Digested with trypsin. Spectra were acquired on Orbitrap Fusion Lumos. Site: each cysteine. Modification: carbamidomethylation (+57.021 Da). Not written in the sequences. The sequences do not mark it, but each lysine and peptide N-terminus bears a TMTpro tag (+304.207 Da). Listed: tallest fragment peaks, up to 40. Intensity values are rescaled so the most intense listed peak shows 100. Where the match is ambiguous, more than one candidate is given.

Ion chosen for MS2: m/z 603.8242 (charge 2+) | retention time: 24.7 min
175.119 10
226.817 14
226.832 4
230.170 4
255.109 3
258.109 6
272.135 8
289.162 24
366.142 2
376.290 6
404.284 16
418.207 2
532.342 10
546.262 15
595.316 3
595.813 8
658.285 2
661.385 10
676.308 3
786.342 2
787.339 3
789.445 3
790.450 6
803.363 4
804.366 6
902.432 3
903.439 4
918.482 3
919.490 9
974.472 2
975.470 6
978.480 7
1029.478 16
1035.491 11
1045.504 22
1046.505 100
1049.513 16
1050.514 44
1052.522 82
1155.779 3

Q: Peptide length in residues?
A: 7 residues long.

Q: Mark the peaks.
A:
y1	175.119
y2	289.162
y3	418.207
y4	546.262
y6	803.363
b1	404.284
b2	532.342
b3	661.385
b4	789.445
b5	918.482
y2-NH3	272.135
y5-NH3	658.285
y6-NH3	786.342
a1	376.290
prec-NH3^2	595.316

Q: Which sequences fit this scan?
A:
- VQEQENR	secure